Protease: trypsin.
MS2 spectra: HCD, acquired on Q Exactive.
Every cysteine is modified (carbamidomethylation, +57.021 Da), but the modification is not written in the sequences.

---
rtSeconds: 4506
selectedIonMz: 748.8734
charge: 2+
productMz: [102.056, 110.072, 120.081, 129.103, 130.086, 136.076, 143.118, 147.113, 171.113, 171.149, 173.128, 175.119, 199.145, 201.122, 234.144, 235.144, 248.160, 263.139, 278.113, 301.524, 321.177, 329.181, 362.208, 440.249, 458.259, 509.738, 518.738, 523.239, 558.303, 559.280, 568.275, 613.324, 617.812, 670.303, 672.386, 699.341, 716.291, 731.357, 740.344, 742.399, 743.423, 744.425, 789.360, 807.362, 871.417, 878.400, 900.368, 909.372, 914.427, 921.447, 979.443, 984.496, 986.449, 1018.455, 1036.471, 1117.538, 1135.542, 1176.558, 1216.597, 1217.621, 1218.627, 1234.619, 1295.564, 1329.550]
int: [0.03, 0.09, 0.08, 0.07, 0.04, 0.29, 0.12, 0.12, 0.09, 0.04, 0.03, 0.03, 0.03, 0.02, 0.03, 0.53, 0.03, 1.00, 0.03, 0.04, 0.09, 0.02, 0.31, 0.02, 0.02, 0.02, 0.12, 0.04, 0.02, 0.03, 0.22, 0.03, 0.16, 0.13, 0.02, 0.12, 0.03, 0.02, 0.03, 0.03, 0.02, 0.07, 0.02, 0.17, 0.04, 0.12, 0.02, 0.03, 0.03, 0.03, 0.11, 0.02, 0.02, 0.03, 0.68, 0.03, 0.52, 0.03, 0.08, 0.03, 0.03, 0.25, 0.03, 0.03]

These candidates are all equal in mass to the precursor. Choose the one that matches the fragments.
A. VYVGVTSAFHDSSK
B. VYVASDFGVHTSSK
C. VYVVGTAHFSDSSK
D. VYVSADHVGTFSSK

C, VYVVGTAHFSDSSK. b and y ions with a match: 13 for A, 12 for B, 18 for C and 12 for D.

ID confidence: 0.99
Matched peaks: H immonium = 110.072 | F immonium = 120.081 | y1-H2O = 129.103 | y1-NH3 = 130.086 | Y immonium = 136.076 | y1 = 147.113 | internal VV-CO = 171.149 | internal VV = 199.145 | y2 = 234.144 | a2 = 235.144 | b2 = 263.139 | y3 = 321.177 | internal VGTA = 329.181 | b3 = 362.208 | y10-H2O^2 = 509.738 | y10^2 = 518.738 | y5 = 523.239 | y11^2 = 568.275 | y12^2 = 617.812 | y6 = 670.303 | y13^2 = 699.341 | y7-H2O = 789.360 | y7 = 807.362 | y8 = 878.400 | y9 = 979.443 | y10-H2O = 1018.455 | y10 = 1036.471 | y11-H2O = 1117.538 | y11 = 1135.542 | b11 = 1176.558 | y12-H2O = 1216.597 | y12 = 1234.619